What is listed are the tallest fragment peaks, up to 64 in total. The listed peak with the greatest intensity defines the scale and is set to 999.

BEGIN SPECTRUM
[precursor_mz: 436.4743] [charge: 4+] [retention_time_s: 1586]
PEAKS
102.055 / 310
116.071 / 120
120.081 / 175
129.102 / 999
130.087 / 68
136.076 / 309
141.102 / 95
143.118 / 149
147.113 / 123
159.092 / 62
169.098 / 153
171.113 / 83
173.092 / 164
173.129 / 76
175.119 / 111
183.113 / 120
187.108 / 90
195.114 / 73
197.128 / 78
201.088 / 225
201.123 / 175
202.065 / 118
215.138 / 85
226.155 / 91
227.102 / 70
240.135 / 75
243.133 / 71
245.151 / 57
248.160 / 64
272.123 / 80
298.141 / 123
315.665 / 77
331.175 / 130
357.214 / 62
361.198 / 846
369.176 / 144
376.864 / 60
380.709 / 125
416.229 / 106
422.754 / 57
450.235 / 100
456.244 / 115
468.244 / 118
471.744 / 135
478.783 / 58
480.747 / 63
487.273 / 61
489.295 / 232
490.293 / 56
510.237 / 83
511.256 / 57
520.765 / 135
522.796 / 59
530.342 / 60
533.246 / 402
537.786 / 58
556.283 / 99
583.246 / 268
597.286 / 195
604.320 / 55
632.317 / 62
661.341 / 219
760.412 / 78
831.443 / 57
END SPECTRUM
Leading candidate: EVKEEPAEAVGDWRK, 99%
Modified residues: none
Elemental formula: C76H119N21O26
Theoretical neutral mass: 1741.8635 Da
Precursor mass error: +2.6 ppm
Share of listed intensity explained: 43%
Bonds covered: 9 of 14
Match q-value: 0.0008
Protein match: Troponin I (B9VJM2)
Position in protein: 142-156
Observed mass: 1741.868 Da
Residues the ladder does not order: E1-K3, P6-A7, W13-R14
Fragment assignments:
| m/z | ion |
|---|---|
| 147.11 | y1 |
| 489.30 | y3 |
| 245.15 | y3²⁺ |
| 604.32 | y4 |
| 661.34 | y5 |
| 331.18 | y5²⁺ |
| 760.41 | y6 |
| 380.71 | y6²⁺ |
| 831.44 | y7 |
| 416.23 | y7²⁺ |
| 480.75 | y8²⁺ |
| 376.86 | y10³⁺ |
| 357.21 | b3 |
| 129.10 | y1-H2O |
| 130.09 | y1-NH3 |
| 471.74 | y8-H2O²⁺ |
| 556.28 | y10-NH3²⁺ |
| 468.24 | b4-H2O |
| 597.29 | b5-H2O |
| 102.06 | a1 |
| 201.12 | a2 |
| 272.12 | int AEA |
| 298.14 | int EPA |
| 369.18 | int PAEA |
| 159.09 | imm(W) |

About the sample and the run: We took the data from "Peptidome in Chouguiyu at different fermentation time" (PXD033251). This one is from Siniperca chuatsi. Sample details: material: fermented fish (Chouguiyu); treatment: spontaneous fermentation; time: 8 days fermentation; extract: peptide extract (0.01 M HCl, ethanol deproteinised). Enzyme field: none; sample not digested. These are HCD spectra acquired on Q Exactive HF.